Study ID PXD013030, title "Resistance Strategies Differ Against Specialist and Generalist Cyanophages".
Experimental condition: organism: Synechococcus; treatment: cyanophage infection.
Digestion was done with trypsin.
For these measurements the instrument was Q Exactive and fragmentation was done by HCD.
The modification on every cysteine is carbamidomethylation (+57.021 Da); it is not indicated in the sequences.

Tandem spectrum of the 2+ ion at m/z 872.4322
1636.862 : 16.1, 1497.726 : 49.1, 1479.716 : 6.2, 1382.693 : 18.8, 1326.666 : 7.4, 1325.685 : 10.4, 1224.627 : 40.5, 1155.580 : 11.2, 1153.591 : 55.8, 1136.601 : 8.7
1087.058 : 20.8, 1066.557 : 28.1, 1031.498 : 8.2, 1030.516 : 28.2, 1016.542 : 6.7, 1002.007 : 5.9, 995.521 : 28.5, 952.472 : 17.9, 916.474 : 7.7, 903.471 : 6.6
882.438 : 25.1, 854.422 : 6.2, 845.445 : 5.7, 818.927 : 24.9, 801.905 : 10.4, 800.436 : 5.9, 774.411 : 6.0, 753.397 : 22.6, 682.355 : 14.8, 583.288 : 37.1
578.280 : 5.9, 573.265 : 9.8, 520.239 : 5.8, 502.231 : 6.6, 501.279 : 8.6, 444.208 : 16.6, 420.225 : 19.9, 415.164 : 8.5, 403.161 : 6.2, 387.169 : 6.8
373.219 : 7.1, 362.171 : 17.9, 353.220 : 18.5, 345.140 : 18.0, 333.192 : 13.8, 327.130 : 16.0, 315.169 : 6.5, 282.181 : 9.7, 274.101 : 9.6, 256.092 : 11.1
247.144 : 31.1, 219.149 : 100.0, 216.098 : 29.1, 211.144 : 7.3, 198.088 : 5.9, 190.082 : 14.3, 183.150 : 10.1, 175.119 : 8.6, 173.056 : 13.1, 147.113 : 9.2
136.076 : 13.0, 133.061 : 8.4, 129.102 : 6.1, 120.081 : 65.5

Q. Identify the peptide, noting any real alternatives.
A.
1. FVN[+0.9840]GTASALEAVYSWK (high)

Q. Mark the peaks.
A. Imm-F = 120.081, y1-H2O+ = 129.102, Imm-Y = 136.076, y1+ = 147.113, int(N[+0.9840]G) = 173.056, a2+ = 219.149, b2+ = 247.144, int(N[+0.9840]GT-H2O) = 256.092, int(N[+0.9840]GT) = 274.101, y2+ = 333.192, int(N[+0.9840]GTA) = 345.140, b3+ = 362.171, y3+ = 420.225, b5-H2O+ = 502.231, b5+ = 520.239, b6-H2O+ = 573.265, y4+ = 583.288, y5+ = 682.355, y6+ = 753.397, y7+ = 882.438, y8+ = 995.521, y9+ = 1066.557, y10+ = 1153.591, y11+ = 1224.627, y12+ = 1325.685, y13+ = 1382.693, y14-H2O+ = 1479.716, y14+ = 1497.726

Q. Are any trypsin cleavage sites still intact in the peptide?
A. No missed sites.

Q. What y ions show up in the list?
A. y1, y2, y3, y4, y5, y6, y7, y8, y9, y10, y11, y12, y13 and y14.

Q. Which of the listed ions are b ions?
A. b2, b3 and b5.